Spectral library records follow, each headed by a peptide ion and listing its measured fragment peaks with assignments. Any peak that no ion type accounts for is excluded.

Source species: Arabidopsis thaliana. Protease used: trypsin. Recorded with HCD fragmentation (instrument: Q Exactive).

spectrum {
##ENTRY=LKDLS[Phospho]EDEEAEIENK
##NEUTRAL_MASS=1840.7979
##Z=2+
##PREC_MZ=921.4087
          mass  INTENSITY (%)          label
--------------------------------------------
      1600.621              4            y13
      1581.663              3            b13
      1502.650             13      y13-H3PO4
      1485.618              2            y12
      1483.683              4      b13-H3PO4
      1452.611              3            b12
      1387.624              5      y12-H3PO4
      1372.510              3            y11
      1354.637              4      b12-H3PO4
      1339.528              4            b11
      1274.540              5      y11-H3PO4
      1241.555              5      b11-H3PO4
      1210.492              2            b10
      1205.521              3            y10
      1139.445              1             b9
      1112.508              2      b10-H3PO4
      1076.477              5             y9
      1041.475              3       b9-H3PO4
       961.448              5             y8
       912.900              6 precursor-NH3^2
       912.411              7 precursor-H2O^2
       881.367              1             b7
       872.418            100 precursor-H3PO4^2
       864.862              2          y14^2
       832.407              4             y7
       815.876              7    y14-H3PO4^2
       783.389              2       b7-H3PO4
       751.830              2    y13-H3PO4^2
       703.362              5             y6
       668.363              2       b6-H3PO4
       632.326              4             y5
       539.320              2       b5-H3PO4
       503.282              8             y4
       470.297              3             b4
       390.199              9             y3
       372.187              4         y3-H2O
       357.213              7             b3
       261.156             13             y2
       244.129              2         y2-NH3
       242.186              8             b2
}
P(correct): 99%

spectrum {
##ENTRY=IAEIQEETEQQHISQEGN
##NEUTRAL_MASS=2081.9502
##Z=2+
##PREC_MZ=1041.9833
          mass  INTENSITY (%)          label
--------------------------------------------
      1769.802              9            y15
      1764.850              9            b15
      1656.710             40            y14
      1639.688             27        y14-NH3
      1636.785             14            b14
      1549.750             19            b13
      1528.652             48            y13
      1511.626             17        y13-NH3
      1510.646             10        y13-H2O
      1436.659             12            b12
      1399.610             39            y12
      1382.593             13        y12-NH3
      1381.596              9        y12-H2O
      1270.565             43            y11
      1169.518             24            y10
      1033.476             63 precursor-NH3^2
      1032.967             28 precursor-H2O^2
      1023.448             16         y9-NH3
       975.953             19          b17^2
       947.445             28          b16^2
       914.453             13             b8
       912.415             19             y8
       895.394             11         y8-NH3
       885.403             11          y15^2
       882.924              8          b15^2
       828.861             11          y14^2
       813.402             19             b7
       784.359             29             y7
       684.359             17             b6
       647.301             10             y6
       555.314             21             b5
       534.216             20             y5
       447.183             12             y4
       442.230             14  internal-AEIQ
       427.254             28             b4
       399.260             14             a4
       371.193             14   internal-EIQ
       319.124             16             y3
       314.171            100             b3
       301.115             10         y3-H2O
       258.108             12    internal-QE
       242.150             13    internal-IQ
       201.087              8    internal-AE
       185.129             40             b2
       157.134             17             a2
}
P(correct): 99%